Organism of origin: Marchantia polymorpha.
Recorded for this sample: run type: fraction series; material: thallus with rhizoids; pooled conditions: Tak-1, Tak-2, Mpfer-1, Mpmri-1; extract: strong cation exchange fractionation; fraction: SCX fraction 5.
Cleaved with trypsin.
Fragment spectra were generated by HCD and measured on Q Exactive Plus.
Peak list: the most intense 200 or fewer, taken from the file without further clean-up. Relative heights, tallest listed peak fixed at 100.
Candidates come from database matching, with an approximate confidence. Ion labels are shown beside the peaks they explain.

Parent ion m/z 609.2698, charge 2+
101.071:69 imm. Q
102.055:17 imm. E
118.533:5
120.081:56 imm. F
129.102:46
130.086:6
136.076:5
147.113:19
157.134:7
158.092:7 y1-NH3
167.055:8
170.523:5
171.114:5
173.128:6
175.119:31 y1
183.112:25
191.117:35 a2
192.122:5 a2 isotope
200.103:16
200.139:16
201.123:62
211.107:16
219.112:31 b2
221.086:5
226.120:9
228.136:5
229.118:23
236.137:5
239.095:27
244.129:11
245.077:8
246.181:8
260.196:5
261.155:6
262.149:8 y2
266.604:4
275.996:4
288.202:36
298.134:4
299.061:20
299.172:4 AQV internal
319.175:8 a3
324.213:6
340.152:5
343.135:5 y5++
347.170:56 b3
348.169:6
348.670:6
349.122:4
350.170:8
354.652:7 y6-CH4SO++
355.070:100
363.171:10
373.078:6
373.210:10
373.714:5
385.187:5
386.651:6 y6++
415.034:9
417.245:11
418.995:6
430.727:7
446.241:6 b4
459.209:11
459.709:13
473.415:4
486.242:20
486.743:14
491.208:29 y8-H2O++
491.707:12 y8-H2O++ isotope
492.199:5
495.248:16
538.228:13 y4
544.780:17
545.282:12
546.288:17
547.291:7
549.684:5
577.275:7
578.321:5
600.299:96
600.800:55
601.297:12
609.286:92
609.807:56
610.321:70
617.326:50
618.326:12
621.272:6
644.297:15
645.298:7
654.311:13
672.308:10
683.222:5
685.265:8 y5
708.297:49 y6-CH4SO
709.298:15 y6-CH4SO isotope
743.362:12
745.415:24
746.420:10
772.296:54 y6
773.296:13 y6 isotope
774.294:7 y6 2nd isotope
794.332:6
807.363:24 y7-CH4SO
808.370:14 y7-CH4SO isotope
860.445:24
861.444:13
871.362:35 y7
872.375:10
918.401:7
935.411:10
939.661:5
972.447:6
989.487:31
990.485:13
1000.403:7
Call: FAQVSM[Oxidation]EM[Oxidation]SR
How sure: secure, 99%
PTMs: oxidation on M6 and oxidation on M8
Monoisotopic mass: 1216.5216 Da
Mass error: +2.8 ppm
Matched intensity: 30%
Residues whose order the peaks leave open: F1-A2, E7-M8